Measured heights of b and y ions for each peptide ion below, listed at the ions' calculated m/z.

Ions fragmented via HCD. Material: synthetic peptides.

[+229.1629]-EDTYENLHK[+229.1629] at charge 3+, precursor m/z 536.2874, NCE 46
257.171: 33 <y2++>, 359.213: 19 <b1>, 376.276: 100 <y1>, 474.240: 88 <b2>,
513.335: 48 <y2>, 575.287: 78 <b3>, 626.419: 4 <y3>, 738.351: 34 <b4>,
740.462: 2 <y4>, 867.393: 32 <b5>, 981.436: 15 <b6>, 1094.520: 1 <b7>

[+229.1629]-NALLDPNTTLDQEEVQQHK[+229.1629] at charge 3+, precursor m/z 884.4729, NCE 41
257.171: 3 <y2++>, 344.213: 9 <b1>, 376.276: 30 <y1>, 415.250: 20 <b2>,
434.764: 1 <y5++>, 513.335: 32 <y2>, 528.334: 31 <b3>, 641.418: 28 <b4>,
756.445: 100 <b5>, 769.452: 8 <y4>, 853.498: 2 <b6>, 868.520: 6 <y5>,
967.541: 6 <b7>, 997.563: 4 <y6>, 1068.589: 2 <b8>, 1126.605: 3 <y7>,
1169.636: 2 <b9>, 1254.664: 1 <y8>, 1369.691: 2 <y9>, 1397.747: 2 <b11>

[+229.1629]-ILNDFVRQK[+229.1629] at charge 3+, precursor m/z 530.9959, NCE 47
343.254: 50 <b1>, 376.276: 44 <y1>, 380.256: 3 <y4++>, 453.790: 24 <y5++>,
456.338: 30 <b2>, 504.334: 32 <y2>, 511.303: 2 <y6++>, 570.381: 23 <b3>,
608.356: 2 <b8++>, 624.867: 7 <y8++>, 685.408: 100 <b4>, 832.477: 12 <b5>,
906.572: 4 <y5>, 931.545: 3 <b6>

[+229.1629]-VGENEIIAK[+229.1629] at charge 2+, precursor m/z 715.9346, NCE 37
329.239: 56 <b1>, 376.276: 67 <y1>, 386.260: 20 <b2>, 447.313: 84 <y2>,
515.303: 37 <b3>, 560.397: 63 <y3>, 629.346: 28 <b4>, 673.481: 34 <y4>,
758.388: 100 <b5>, 802.524: 14 <y5>, 871.472: 72 <b6>, 916.567: 21 <y6>,
984.556: 45 <b7>, 1045.609: 6 <y7>, 1055.593: 21 <b8>, 1102.631: 38 <y8>

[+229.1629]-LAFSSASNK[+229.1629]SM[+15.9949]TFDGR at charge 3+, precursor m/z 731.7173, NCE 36
175.119: 18 <y1>, 232.140: 100 <y2>, 343.254: 23 <b1>, 347.167: 6 <y3>,
414.291: 15 <b2>, 494.236: 7 <y4>, 561.360: 8 <b3>, 595.283: 3 <y5>,
648.392: 8 <b4>, 682.901: 11 <b9++>, 726.417: 20 <b10++>, 735.424: 8 <b5>,
799.934: 1 <b11++>, 806.461: 6 <b6>, 850.458: 3 <b12++>, 890.430: 3 <y14++>,
893.493: 6 <b7>, 925.949: 1 <y15++>, 981.506: 11 <b14++>, 1007.536: 4 <b8>

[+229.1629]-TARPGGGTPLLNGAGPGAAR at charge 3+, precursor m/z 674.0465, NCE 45
175.119: 63 <y1>, 236.137: 4 <y5++>, 246.156: 6 <y2>, 279.682: 6 <b3++>,
300.167: 5 <y7++>, 317.193: 4 <y3>, 331.218: 13 <b1>, 374.215: 9 <y4>,
385.230: 2 <b6++>, 402.255: 14 <b2>, 413.740: 6 <b7++>, 464.264: 19 <b8++>,
471.267: 15 <y5>, 498.783: 6 <y11++>, 512.790: 15 <b9++>, 528.289: 20 <y6>,
547.309: 4 <y12++>, 558.356: 6 <b3>, 569.333: 34 <b10++>, 599.326: 9 <y7>,
625.875: 18 <b11++>, 655.409: 2 <b4>, 656.347: 100 <y8>, 682.896: 5 <b12++>,
711.407: 5 <b13++>, 770.390: 18 <y9>, 775.436: 3 <b15++>, 826.473: 4 <b7>,
883.474: 23 <y10>, 927.521: 9 <b8>, 996.559: 4 <y11>, 1024.574: 2 <b9>,
1093.611: 8 <y12>, 1137.658: 5 <b10>, 1308.702: 2 <y15>, 1462.776: 3 <y17>

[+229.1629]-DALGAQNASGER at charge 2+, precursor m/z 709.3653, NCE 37
175.119: 79 <y1>, 304.162: 3 <y2>, 345.197: 100 <b1>, 361.183: 9 <y3>,
416.234: 70 <b2>, 448.215: 13 <y4>, 519.252: 13 <y5>, 529.318: 58 <b3>,
586.340: 47 <b4>, 633.295: 13 <y6>, 657.377: 50 <b5>, 761.354: 13 <y7>,
785.435: 39 <b6>, 832.391: 15 <y8>, 889.412: 66 <y9>, 899.478: 30 <b7>,
970.516: 19 <b8>, 1002.496: 32 <y10>, 1057.548: 12 <b9>, 1073.533: 86 <y11>,
1114.569: 5 <b10>, 1243.612: 20 <b11>

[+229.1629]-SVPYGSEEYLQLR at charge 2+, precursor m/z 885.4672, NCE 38
175.119: 33 <y1>, 288.203: 8 <y2>, 317.202: 100 <b1>, 416.271: 61 <b2>,
529.346: 4 <y4>, 676.387: 5 <b4>, 692.409: 17 <y5>, 733.408: 7 <b5>,
820.440: 3 <b6>, 821.452: 11 <y6>, 949.483: 6 <b7>, 950.494: 5 <y7>,
1037.526: 5 <y8>, 1078.525: 15 <b8>, 1094.548: 15 <y9>, 1241.589: 8 <b9>,
1257.611: 10 <y10>, 1354.673: 63 <b10>, 1453.732: 6 <y12>

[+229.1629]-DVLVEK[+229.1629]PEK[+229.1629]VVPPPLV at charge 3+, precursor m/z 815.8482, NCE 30
328.223: 7 <y3>, 345.197: 3 <b1>, 425.276: 26 <y4>, 444.266: 2 <b2>,
522.329: 71 <y5>, 557.350: 2 <b3>, 571.863: 6 <b6++>, 621.397: 2 <y6>,
656.418: 2 <b4>, 684.911: 2 <b8++>, 785.461: 2 <b5>, 863.540: 9 <b9++>,
913.074: 31 <b10++>, 962.608: 100 <b11++>, 1011.134: 2 <b12++>, 1142.719: 1 <b6>

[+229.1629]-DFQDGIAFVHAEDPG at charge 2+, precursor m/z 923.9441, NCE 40
173.092: 21 <y2>, 288.119: 5 <y3>, 345.197: 31 <b1>, 492.266: 17 <b2>,
620.324: 19 <b3>, 625.258: 3 <y6>, 680.348: 2 <b10++>, 735.351: 58 <b4>,
792.373: 100 <b5>, 905.457: 60 <b6>, 976.494: 88 <b7>, 1123.562: 38 <b8>,
1222.631: 13 <b9>

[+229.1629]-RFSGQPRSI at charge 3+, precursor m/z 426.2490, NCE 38
132.102: 14 <y1>, 193.639: 27 <b1++>, 219.134: 14 <y2>, 236.648: 7 <y4++>,
267.173: 9 <b2++>, 310.690: 5 <b3++>, 339.200: 23 <b4++>, 375.235: 6 <y3>,
386.271: 4 <b1>, 403.230: 100 <b5++>, 451.756: 24 <b6++>, 472.288: 88 <y4>,
529.806: 1 <b7++>, 573.323: 2 <b8++>, 600.346: 6 <y5>, 657.368: 12 <y6>,
677.393: 12 <b4>, 744.400: 9 <y7>, 805.452: 7 <b5>, 891.468: 7 <y8>